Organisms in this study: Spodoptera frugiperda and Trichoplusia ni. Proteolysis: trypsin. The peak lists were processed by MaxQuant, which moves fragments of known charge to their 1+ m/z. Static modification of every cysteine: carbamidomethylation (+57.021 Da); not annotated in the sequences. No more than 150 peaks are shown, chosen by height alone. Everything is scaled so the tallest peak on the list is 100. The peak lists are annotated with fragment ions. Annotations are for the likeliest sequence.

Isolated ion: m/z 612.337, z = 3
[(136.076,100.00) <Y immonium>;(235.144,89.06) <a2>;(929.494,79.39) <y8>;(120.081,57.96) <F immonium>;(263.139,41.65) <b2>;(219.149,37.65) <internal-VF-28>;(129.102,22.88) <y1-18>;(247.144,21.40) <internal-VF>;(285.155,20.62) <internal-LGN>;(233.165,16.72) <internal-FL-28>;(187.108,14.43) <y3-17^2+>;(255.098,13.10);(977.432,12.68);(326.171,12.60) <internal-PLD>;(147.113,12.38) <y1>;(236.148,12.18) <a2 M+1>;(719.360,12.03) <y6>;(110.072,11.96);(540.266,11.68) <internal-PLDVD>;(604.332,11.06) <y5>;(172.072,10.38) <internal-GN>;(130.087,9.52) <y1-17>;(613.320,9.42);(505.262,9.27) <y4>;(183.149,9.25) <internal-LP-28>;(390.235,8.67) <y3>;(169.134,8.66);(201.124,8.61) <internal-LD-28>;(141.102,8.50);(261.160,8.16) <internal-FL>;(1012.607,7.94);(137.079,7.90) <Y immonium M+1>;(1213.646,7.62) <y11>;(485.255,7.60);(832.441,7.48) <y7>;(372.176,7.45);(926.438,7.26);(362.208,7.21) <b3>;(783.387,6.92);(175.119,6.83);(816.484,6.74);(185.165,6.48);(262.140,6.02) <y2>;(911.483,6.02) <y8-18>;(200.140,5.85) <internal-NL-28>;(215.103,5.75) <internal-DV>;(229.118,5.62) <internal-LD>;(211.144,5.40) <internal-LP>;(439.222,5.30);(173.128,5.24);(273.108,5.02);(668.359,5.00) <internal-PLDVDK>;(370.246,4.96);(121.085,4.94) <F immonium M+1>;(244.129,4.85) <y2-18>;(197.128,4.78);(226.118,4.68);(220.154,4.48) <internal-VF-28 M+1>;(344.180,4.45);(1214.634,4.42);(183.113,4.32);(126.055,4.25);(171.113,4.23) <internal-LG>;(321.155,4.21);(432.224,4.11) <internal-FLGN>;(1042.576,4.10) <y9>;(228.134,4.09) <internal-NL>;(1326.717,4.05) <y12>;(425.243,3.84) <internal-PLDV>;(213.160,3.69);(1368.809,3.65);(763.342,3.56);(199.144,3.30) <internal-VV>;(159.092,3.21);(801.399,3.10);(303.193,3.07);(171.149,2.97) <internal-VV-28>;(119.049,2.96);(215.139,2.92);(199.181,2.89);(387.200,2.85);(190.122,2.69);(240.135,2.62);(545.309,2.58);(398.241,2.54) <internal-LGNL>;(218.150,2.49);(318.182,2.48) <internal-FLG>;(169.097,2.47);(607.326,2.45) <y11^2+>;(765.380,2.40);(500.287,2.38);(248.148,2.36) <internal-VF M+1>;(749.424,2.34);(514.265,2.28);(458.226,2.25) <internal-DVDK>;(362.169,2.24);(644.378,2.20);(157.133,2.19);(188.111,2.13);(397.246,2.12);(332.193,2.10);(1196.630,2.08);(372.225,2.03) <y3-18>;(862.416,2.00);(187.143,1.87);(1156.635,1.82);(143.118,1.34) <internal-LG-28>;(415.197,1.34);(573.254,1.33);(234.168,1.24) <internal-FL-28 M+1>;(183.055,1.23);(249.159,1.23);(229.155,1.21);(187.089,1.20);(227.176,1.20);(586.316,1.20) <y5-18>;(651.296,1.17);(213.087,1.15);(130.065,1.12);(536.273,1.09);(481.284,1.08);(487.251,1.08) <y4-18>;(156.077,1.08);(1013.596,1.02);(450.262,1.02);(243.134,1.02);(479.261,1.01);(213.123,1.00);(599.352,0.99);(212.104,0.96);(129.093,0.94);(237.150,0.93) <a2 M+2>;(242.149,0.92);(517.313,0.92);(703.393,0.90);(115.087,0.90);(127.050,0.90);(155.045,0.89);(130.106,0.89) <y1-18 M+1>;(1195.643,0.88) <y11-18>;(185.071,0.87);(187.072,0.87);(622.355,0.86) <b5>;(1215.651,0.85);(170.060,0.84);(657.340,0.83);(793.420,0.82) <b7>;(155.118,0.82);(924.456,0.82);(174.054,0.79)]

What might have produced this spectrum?
YVVFLGNLPLDVDKDK
Certainty: confident, 99%

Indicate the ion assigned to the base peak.
m/z 136.076 is identified as Y immonium, representing the immonium ion of tyrosine.

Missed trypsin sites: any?
n = 1; after K14.

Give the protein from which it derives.
SFRICE_010549 (SFRICE_010549, A0A2H1W6N9, Spodoptera frugiperda), residues 210 to 225 (not unique: other genes encoding it, 2).

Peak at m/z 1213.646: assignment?
The peak at m/z 1213.646 comes from y11, that is, the last 11 residues (GNLPLDVDKDK), charge 1+.